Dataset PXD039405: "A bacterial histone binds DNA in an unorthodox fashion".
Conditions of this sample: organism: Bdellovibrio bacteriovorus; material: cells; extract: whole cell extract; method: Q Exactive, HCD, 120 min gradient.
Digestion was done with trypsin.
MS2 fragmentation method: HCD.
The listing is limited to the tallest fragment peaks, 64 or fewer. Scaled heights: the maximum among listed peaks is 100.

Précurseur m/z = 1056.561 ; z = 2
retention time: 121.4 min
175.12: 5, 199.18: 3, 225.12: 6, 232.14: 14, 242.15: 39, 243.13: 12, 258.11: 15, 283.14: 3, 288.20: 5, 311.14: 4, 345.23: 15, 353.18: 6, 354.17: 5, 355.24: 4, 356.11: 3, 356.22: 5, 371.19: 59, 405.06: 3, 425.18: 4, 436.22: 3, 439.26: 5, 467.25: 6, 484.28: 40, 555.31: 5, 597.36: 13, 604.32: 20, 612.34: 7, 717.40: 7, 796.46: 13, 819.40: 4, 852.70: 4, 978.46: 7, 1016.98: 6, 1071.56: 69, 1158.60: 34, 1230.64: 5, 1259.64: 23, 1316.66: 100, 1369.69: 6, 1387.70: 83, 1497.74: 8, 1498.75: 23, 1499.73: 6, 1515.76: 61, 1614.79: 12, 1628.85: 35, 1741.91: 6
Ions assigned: 175.12: y1; 232.14: y2; 345.23: y3; 604.32: y5; 717.40: y6; 1071.56: y9; 1158.60: y10; 1259.64: y11; 1316.66: y12; 1387.70: y13; 1515.76: y14; 1628.85: y15; 242.15: b2; 371.19: b3; 484.28: b4; 597.36: b5; 796.46: b7; 1369.69: y13-H2O; 1497.74: y14-H2O; 225.12: b2-NH3; 353.18: b3-H2O; 354.17: b3-NH3; 467.25: b4-NH3; 243.13: int(EL); 258.11: int(QE); 355.24: int(LLQ); 356.22: int(ELL)
Hits:
  IQELLQAGTSPEQIC[Carbamidomethyl]VLGR (prob. 0.99)
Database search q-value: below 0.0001; Protein match: DNA 3'-5' helicase (B9G79_03685, A0A1Z3N5H0); Residues: 476-494; Measured neutral mass: 2111.107 Da; Order taken from the database: I1-Q2, P11-Q13, C15-V16